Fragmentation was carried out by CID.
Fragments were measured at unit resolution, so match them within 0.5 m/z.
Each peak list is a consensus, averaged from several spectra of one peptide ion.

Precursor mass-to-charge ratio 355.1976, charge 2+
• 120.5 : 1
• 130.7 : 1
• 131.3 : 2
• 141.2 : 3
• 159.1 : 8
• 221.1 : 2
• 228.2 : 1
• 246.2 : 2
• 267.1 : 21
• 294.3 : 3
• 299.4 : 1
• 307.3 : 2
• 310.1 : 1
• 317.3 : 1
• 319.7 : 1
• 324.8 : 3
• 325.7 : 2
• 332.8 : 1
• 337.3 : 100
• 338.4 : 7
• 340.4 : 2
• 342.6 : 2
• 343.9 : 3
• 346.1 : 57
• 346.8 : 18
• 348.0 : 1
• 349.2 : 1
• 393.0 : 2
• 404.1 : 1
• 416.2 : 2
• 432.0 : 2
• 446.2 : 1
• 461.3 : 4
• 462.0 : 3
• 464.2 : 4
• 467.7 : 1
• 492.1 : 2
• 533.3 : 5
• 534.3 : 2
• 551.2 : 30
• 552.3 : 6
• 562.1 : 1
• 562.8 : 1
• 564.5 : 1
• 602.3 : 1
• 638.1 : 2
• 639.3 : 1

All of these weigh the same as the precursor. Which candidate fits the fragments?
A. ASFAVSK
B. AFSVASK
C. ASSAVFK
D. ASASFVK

The answer is C, ASSAVFK. Ion matches (b and y): 7 for A, 5 for B, 11 for C and 9 for D.

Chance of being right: 0.99
Peak labels:
294.3 → y2
393.0 → y3
464.2 → y4
551.2 → y5
159.1 → b2
533.3 → y5-H2O
267.1 → y5-H2O²⁺
346.1 → p-H2O²⁺
552.3 → y5+i